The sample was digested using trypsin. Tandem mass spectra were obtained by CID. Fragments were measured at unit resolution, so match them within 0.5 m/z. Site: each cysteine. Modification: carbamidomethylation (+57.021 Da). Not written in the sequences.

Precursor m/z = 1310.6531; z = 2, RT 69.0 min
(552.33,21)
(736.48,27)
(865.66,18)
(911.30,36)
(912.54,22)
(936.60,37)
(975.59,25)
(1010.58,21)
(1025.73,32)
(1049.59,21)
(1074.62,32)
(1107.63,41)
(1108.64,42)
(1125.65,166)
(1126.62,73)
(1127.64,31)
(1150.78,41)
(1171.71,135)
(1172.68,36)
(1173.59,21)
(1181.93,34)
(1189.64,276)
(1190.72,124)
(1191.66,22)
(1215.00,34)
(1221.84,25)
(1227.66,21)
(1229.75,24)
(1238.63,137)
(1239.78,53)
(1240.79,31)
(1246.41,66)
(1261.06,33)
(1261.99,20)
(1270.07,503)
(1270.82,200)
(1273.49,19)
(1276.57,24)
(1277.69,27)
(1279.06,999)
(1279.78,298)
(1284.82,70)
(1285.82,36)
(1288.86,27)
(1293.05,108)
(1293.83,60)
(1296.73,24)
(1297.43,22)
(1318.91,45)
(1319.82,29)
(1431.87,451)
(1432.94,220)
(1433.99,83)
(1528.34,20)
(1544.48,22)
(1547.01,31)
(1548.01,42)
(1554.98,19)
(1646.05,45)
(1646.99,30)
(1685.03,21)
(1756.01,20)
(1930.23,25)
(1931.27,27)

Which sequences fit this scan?
EERM[+15.9949]ENGIVDLPATLAEALEEFK
Confidence in the match: high

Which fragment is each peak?
y4: 552.33
y6: 736.48
y7: 865.66
y8: 936.60
y9: 1049.59
y10: 1150.78
y11: 1221.84
y12: 1318.91
y13: 1431.87
y14: 1547.01
y15: 1646.05
y18: 1930.23
y21++: 1181.93
y22++: 1246.41
b8: 975.59
b9: 1074.62
b10: 1189.64
b15: 1685.03
b16: 1756.01
b10-H2O: 1171.71
b11-H2O: 1284.82
b14-NH3: 1554.98
b10 13C: 1190.72
y12 13C: 1319.82
y13 13C: 1432.94
y15 13C: 1646.99
y18 13C: 1931.27

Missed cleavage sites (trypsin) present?
1 missed, following R3.

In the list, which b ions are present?
b8, b9, b10, b15 and b16.